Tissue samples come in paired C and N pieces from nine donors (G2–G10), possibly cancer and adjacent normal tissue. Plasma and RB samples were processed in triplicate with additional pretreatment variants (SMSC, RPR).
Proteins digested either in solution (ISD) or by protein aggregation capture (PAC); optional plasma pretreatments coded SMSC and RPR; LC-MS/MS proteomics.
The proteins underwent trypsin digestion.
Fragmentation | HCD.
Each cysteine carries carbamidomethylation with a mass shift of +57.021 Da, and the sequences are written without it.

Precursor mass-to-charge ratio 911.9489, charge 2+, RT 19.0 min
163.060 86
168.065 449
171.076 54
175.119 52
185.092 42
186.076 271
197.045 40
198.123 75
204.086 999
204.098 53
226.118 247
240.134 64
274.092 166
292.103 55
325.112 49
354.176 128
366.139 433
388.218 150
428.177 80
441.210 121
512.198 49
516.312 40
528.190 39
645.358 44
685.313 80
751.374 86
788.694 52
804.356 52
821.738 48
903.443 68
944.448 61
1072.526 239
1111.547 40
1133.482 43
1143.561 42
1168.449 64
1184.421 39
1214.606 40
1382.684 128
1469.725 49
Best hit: PQQSPAAAPGGTDEKPSGK [secure, 99%]
PTMs: none; Chemical formula: C76H123N23O29; Error: -1.3 ppm; Bond coverage: 9 of 18; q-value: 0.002; Measured neutral mass: 1821.883 Da; Order not shown by the fragments: P1-Q2, P5-A6, P9-D13, P16-K19
Fragment annotation: 198.123 -> a2+, 226.118 -> b2+, 240.134 -> internal PAA, 354.176 -> b3+, 388.218 -> y4+, 428.177 -> internal PGGTD, 441.210 -> b4+, 516.312 -> y5+, 645.358 -> y6+, 751.374 -> b8+, 903.443 -> parent-NH3++, 944.448 -> b11-H2O+, 1072.526 -> y11+, 1143.561 -> y12+, 1214.606 -> y13+, 1382.684 -> y15+, 1469.725 -> y16+